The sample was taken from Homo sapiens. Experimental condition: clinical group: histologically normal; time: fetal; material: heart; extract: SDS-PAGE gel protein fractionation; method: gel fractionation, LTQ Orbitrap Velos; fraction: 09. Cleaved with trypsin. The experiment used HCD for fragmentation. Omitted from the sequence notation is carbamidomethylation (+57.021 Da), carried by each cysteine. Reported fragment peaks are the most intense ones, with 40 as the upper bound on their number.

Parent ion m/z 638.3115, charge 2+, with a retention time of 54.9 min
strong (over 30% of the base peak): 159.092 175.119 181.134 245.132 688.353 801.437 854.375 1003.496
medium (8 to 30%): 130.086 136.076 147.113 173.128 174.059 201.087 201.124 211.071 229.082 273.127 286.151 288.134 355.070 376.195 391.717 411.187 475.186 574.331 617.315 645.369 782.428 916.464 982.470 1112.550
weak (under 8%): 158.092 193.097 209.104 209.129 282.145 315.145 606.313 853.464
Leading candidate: [+42.0106]-MVSDIAGAWQR (confident)
Modified residues: acetylation on the N-terminus; Calculated mass: 1274.6078 Da; Bonds covered: 7 of 10; Protein match: Alpha-actinin-2 (ACTN2, P35609); Protein positions: 367-377; Precursor neutral mass: 1274.608 Da
Annotation: 158.09 = y(1)-NH3, 159.09 = imm. W, 174.06 = b(1), 175.12 = y(1), 245.13 = a(2), 273.13 = b(2), 286.15 = y(2)-NH3, 315.15 = int WQ, 475.19 = b(4), 617.32 = y(5), 688.35 = y(6), 801.44 = y(7), 916.46 = y(8), 1003.50 = y(9)